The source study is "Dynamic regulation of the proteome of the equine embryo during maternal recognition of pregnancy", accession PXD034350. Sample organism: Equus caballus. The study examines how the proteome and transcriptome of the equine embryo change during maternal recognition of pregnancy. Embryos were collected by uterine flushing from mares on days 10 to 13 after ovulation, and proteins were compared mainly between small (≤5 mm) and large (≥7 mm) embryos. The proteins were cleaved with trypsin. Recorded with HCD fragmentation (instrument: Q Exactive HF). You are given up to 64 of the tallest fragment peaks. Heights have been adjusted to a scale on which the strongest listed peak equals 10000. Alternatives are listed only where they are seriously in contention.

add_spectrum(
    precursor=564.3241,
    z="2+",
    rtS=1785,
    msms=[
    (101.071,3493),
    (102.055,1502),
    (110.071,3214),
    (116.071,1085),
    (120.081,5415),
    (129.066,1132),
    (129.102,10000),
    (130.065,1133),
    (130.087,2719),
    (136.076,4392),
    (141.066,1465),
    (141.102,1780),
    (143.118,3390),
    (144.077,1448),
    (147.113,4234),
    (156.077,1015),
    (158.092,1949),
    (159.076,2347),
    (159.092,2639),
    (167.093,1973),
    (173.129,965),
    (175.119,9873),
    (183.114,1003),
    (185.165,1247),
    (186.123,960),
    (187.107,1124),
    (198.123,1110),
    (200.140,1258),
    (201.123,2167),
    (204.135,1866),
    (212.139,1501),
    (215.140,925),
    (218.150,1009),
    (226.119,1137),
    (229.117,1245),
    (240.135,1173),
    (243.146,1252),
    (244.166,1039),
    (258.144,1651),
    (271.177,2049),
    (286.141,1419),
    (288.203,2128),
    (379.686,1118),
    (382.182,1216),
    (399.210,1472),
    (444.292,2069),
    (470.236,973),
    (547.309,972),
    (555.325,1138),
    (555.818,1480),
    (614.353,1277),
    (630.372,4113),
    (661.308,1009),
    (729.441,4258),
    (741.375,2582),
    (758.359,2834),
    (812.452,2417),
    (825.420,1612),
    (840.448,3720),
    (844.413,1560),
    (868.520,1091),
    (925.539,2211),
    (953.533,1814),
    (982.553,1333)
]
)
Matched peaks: 175.119 -> y1 +R | 288.203 -> y2 +L | 444.292 -> y4 +GV | 630.372 -> y5 +W | 729.441 -> y6 +V | 129.066 -> b1 +[Carbamidomethyl]-A | 399.210 -> b3 +NR | 741.375 -> b6 +VWG | 840.448 -> b7 +V | 953.533 -> b8 +L | 158.092 -> y1-17 | 271.177 -> y2-17 | 868.520 -> y7-17 | 982.553 -> y8-17 | 382.182 -> b3-17 | 101.071 -> a1 | 812.452 -> a7 | 925.539 -> a8 | 555.325 -> precursor-18^2+ | 159.092 -> immonium W
Top candidate: [Carbamidomethyl]-ANRVWGVLR
Chance of being right: 0.85
Modified residues: carbamidomethylation on the N-terminus; Formula: C50H82N18O12; Theoretical neutral mass: 1126.6360 Da; Mass error: -2.0 ppm; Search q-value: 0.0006; Protein match: Beta-hexosaminidase (HEXB, F6VE62); Location: 143-151; Observed mass: 1126.634 Da; Residues the ladder does not order: N2-R3